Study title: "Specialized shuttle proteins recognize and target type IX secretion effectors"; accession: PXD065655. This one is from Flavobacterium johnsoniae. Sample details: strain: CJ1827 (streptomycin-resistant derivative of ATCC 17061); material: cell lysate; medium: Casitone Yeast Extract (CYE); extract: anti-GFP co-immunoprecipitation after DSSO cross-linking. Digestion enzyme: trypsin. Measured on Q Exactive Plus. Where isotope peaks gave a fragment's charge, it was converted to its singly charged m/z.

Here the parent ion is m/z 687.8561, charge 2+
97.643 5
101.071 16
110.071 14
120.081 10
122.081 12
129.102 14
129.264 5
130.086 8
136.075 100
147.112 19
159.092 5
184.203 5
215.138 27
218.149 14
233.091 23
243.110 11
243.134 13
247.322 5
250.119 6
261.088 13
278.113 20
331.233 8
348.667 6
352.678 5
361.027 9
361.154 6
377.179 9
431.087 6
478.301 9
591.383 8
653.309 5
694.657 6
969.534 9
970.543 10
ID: YNQTNYLFLAK - 99%
Calculated mass: 1373.6980 Da; Error: -0.2 ppm; Intensity explained: 60%; Cleavages seen: 7 of 10; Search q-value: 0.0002; Source protein: CubicO group peptidase, beta-lactamase class C family (SAMN05444388_11587, A0A1M5V194); Species: Flavobacterium johnsoniae; Measured neutral mass: 1373.698 Da; Order not shown by the fragments: Y1-N2, T4-Y6
Peaks accounted for: imm Q (101.071), imm F (120.081), y1-H2O (129.102), y1-NH3 (130.086), imm Y (136.075), y1 (147.112), y2 (218.149), a2 (250.119), b2-NH3 (261.088), b2 (278.113), y3 (331.233), y4 (478.301), y5 (591.383), y8 (969.534), y8 iso1 (970.543)